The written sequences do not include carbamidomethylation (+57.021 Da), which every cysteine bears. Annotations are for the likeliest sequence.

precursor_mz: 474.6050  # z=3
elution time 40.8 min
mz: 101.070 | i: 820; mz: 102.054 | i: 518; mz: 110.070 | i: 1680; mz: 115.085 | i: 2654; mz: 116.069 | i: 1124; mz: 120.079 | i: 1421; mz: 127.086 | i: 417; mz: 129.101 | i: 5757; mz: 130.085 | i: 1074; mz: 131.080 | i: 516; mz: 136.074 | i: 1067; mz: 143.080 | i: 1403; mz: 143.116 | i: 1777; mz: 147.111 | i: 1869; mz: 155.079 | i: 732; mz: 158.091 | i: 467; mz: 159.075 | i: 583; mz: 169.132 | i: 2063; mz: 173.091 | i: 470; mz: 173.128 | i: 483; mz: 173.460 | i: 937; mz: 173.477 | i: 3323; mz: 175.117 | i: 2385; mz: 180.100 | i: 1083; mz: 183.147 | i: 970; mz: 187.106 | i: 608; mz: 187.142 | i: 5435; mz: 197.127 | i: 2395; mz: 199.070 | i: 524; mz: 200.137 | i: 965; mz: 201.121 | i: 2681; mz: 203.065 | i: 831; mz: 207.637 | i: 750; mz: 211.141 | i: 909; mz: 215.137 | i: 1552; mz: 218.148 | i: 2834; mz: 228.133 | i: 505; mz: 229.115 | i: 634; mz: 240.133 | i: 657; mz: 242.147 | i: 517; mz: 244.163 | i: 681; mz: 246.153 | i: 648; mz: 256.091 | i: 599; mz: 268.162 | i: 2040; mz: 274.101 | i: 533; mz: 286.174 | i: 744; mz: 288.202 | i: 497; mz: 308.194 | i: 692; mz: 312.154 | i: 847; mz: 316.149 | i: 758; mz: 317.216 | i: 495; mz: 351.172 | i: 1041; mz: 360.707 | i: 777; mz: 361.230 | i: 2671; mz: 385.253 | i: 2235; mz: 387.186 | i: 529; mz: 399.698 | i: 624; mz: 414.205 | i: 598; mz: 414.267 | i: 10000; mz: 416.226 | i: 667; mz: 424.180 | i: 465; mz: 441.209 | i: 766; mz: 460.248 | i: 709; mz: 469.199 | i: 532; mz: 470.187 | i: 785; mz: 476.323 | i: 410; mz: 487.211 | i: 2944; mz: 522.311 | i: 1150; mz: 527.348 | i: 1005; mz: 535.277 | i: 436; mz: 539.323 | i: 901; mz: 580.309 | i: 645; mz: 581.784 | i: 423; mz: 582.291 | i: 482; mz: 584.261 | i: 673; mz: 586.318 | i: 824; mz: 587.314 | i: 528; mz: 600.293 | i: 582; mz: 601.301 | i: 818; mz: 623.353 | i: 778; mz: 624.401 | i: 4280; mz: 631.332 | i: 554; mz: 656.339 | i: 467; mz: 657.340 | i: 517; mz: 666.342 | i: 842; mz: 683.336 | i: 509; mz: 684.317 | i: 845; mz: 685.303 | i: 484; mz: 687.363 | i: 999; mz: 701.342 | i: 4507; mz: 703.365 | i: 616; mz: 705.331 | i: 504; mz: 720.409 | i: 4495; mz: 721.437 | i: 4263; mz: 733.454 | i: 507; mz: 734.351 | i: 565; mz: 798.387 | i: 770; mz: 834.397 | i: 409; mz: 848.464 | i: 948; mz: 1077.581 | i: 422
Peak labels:
414.267: y(4)
129.101: y(1)-H2O
187.142: a(2)
701.342: b(6)
624.401: y(6)
487.211: int(KEND)
218.148: y(2)
201.121: y(2)-NH3
361.230: y(7)²⁺
197.127: b(2)-H2O
268.162: int(PVA)
147.111: y(1)
215.137: b(2)
130.085: y(1)-NH3
351.172: b(6)²⁺
527.348: y(5)
200.137: y(2)-H2O
684.317: b(6)-NH3
586.318: b(5)
798.387: b(7)
207.637: y(4)²⁺
308.194: int(PPI)
399.698: b(7)²⁺
102.054: E immonium
683.336: b(6)-H2O
317.216: y(3)
424.180: int(NDPP)
Rank 1: TLKENDPPIPVAK
ID confidence: almost certain
PTMs: none
Chemical formula: C64H108N16O20
Monoisotopic mass: 1420.7926 Da
Mass error: +0.4 ppm
Matched intensity: 46%
Cleavages seen: 9 of 12
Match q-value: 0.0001
Precursor neutral mass: 1420.793 Da
Order taken from the database: T1-L2, K3-N5

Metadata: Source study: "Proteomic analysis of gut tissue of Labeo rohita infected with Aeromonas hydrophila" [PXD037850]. Taxon: Labeo rohita. Digestion of the proteins employed trypsin. Tandem mass spectra were obtained on Orbitrap Fusion by means of HCD fragmentation.